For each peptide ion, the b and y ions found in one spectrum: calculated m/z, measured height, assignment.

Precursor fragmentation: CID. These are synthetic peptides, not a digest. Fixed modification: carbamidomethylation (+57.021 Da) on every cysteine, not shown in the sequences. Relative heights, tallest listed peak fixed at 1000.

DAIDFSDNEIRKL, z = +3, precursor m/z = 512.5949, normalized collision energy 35
675.357 1000 y11²⁺
618.815 577 y10²⁺
561.301 112 y9²⁺
562.251 85 b5
487.767 80 y8²⁺
187.071 78 b2
300.155 57 b3
702.841 36 b12²⁺
415.182 26 b4
444.251 21 y7²⁺
638.794 19 b11²⁺
386.737 12 y6²⁺
658.425 11 y5
764.310 11 b7
416.298 10 y3
649.283 8 b6
710.875 6 y12²⁺
878.353 5 b8
529.382 4 y4
265.195 3 y4²⁺
260.197 3 y2
887.495 2 y7
772.468 1 y6
1007.395 1 b9

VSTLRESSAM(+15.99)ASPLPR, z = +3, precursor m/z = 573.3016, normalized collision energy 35
482.309 1000 y4
618.798 588 b12²⁺
539.763 487 b10²⁺
640.378 373 y6
766.398 256 y14²⁺
394.210 192 y7²⁺
931.484 158 b9
860.447 157 b8
473.245 156 y9²⁺
557.341 153 b5
773.415 140 b7
569.341 138 y5
241.658 133 y4²⁺
516.761 133 y10²⁺
787.413 133 y7
715.875 130 y13²⁺
809.914 127 y15²⁺
272.172 105 y2
429.729 99 y8²⁺
659.333 93 y12²⁺
430.727 88 b8²⁺
385.256 83 y3
466.246 77 b9²⁺
667.324 71 b13²⁺
285.174 62 y5²⁺
723.867 58 b14²⁺
686.383 54 b6
772.393 37 b15²⁺
187.108 30 b2
1236.589 28 b12
945.482 26 y9
387.211 26 b7²⁺
175.119 25 y1
581.282 22 y11²⁺
1149.557 21 b11
858.450 19 y8
401.239 16 b4
1078.520 15 b10
288.155 12 b3
320.692 10 y6²⁺
1032.514 6 y10
193.132 4 y3²⁺
279.174 4 b5²⁺

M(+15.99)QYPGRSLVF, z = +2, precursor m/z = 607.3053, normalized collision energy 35
524.766 1000 b9²⁺
775.446 371 y7
475.232 305 b8²⁺
439.165 233 b3
949.456 184 b8
938.509 98 y8
276.101 82 b2
265.155 61 y2
1048.524 52 b9
375.174 28 b6²⁺
749.340 23 b6
418.690 15 b7²⁺
678.393 11 y6
836.372 10 b7
469.758 9 y8²⁺
311.190 9 y5²⁺
465.271 7 y4
388.227 6 y7²⁺
621.372 4 y5
536.217 4 b4
533.788 4 y9²⁺
593.239 2 b5
1066.568 2 y9
378.239 1 y3
166.086 1 y1

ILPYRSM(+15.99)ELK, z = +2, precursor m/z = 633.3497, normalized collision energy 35
520.266 1000 y8²⁺
1039.524 258 y8
1006.503 159 b8
576.808 102 y9²⁺
260.197 97 y2
1119.587 58 b9
942.471 55 y7
503.755 34 b8²⁺
227.175 29 b2
623.307 18 y5
560.297 15 b9²⁺
877.460 14 b7
779.408 10 y6
487.292 9 b4
643.393 8 b5
471.739 8 y7²⁺
389.239 5 y3
536.275 5 y4
730.425 2 b6
1152.608 2 y9
322.200 1 b5²⁺
324.228 1 b3
312.157 1 y5²⁺

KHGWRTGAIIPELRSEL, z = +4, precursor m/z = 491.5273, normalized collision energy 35
422.232 1000 y7²⁺
560.822 741 b10²⁺
612.336 554 y16³⁺
504.278 330 y4
504.280 330 b9²⁺
611.336 271 b16³⁺
843.457 137 y7
673.870 118 b12²⁺
374.217 93 b10³⁺
617.362 88 y5
449.582 75 b12³⁺
539.311 59 b14³⁺
406.568 58 b11³⁺
746.404 29 y6
478.774 15 y8²⁺
309.184 14 y5²⁺
447.738 12 b8²⁺
348.177 9 y3
336.523 6 b9³⁺
412.220 6 b7²⁺
609.349 6 b11²⁺
599.346 5 y11²⁺
485.616 4 y13³⁺
509.262 2 b4
849.470 2 y15²⁺
808.463 2 b14²⁺
665.363 2 b5
261.145 2 y2
383.709 2 b6²⁺
566.649 1 y15³⁺
266.161 1 b2
535.316 1 y9²⁺
730.412 1 b13²⁺
649.869 1 y12²⁺
766.411 1 b6
333.185 1 b5²⁺
323.183 1 b3
255.135 1 b4²⁺
1007.553 1 b9
275.149 1 b7³⁺
956.541 1 y8
256.142 1 b6³⁺
170.425 1 b4³⁺
894.469 1 b8
162.095 1 b3²⁺

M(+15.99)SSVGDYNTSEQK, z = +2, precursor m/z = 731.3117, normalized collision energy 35
1041.448 1000 y9
1140.517 262 y10
869.400 245 y7
1227.549 173 y11
706.337 172 y6
984.427 147 y8
491.246 111 y4
592.294 108 y5
235.075 100 b2
593.224 100 b6
870.330 87 b8
421.175 47 b4
1187.452 43 b11
971.378 40 b9
404.214 38 y3
614.278 37 y11²⁺
1315.511 35 b12
275.171 32 y2
322.107 28 b3
756.287 26 b7
1314.581 22 y12
1058.410 17 b10
570.762 16 y10²⁺
521.228 11 y9²⁺
478.197 11 b5
657.794 4 y12²⁺
435.204 1 y7²⁺